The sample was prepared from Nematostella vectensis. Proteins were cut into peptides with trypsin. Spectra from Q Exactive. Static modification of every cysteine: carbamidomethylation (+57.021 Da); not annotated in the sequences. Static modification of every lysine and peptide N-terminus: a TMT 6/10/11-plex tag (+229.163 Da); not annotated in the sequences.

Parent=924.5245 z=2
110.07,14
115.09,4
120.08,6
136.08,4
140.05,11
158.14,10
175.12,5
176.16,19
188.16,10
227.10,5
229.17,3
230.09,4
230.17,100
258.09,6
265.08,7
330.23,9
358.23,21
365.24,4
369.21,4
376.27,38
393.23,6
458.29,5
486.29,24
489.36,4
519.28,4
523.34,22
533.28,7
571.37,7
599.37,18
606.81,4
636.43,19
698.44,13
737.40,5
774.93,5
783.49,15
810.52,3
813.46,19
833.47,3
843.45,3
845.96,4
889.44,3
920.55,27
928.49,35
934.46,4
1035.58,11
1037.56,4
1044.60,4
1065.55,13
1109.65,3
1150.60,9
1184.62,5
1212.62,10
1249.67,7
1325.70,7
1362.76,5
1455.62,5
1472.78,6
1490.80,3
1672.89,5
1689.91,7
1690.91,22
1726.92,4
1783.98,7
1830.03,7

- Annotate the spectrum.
  110.07 imm(H) | 120.08 imm(F) | 230.17 cleaved tag | 330.23 a1 | 358.23 b1 | 376.27 y1 | 458.29 a2 | 486.29 b2 | 523.34 y2 | 533.28 b7^2+ | 571.37 a3 | 599.37 b3 | 606.81 b8^2+ | 636.43 y3 | 698.44 b4 | 737.40 y10-17^2+ | 783.49 y4 | 813.46 b5 | 920.55 y5 | 928.49 b6 | 1035.58 y6 | 1037.56 a7 | 1065.55 b7 | 1150.60 y7 | 1184.62 a8 | 1212.62 b8 | 1249.67 y8 | 1325.70 b9 | 1362.76 y9 | 1472.78 b10

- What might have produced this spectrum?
  QQLVDDHFLFK
Estimated probability: 0.99
Close rivals: none close

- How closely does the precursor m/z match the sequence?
  The deviation from the calculated m/z of 924.5246 is -0.1 ppm.